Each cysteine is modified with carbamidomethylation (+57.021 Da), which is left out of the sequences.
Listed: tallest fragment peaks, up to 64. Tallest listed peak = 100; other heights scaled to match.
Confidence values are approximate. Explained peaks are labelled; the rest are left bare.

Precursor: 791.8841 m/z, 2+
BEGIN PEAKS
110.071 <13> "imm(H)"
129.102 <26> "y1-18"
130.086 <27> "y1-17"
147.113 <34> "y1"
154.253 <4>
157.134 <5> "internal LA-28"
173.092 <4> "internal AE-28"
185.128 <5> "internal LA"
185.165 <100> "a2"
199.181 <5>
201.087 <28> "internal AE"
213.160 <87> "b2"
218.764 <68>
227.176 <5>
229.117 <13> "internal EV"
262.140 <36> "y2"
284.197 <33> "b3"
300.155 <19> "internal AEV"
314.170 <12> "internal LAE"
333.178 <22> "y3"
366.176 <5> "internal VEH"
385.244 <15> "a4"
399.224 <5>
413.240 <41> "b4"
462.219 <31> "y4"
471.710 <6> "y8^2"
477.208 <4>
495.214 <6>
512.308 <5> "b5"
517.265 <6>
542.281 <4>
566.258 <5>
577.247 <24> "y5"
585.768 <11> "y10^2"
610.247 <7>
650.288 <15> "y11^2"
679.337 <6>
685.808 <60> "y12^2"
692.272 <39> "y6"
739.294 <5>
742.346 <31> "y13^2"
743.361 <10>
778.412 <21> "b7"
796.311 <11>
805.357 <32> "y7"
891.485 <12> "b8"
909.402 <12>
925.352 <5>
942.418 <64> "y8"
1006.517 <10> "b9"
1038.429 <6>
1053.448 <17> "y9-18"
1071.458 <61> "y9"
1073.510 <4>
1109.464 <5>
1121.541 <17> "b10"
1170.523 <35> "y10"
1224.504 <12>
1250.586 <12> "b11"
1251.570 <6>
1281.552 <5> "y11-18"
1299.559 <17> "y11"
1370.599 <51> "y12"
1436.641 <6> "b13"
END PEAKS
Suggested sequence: VLAEVEHIDDEADK
Match confidence: confident, 99%
Alternative assignments: n/a
Modifications: none
Formula: C67H107N17O27
Calculated monoisotopic mass: 1581.7522 Da
Mass error: +0.9 ppm
Explained intensity: 85%
Bond coverage: 13 of 13
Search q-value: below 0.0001
Protein: Hulk, isoform F (hlk, E1JGY6)
Organism: Drosophila melanogaster
Order not fixed by the main ion series: none

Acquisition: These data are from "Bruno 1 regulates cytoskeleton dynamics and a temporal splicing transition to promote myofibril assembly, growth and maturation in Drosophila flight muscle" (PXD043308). Organism: Drosophila melanogaster. Experimental condition: material: flight muscle. The proteins were cleaved with trypsin. How were the spectra acquired? On Q Exactive HF, using HCD.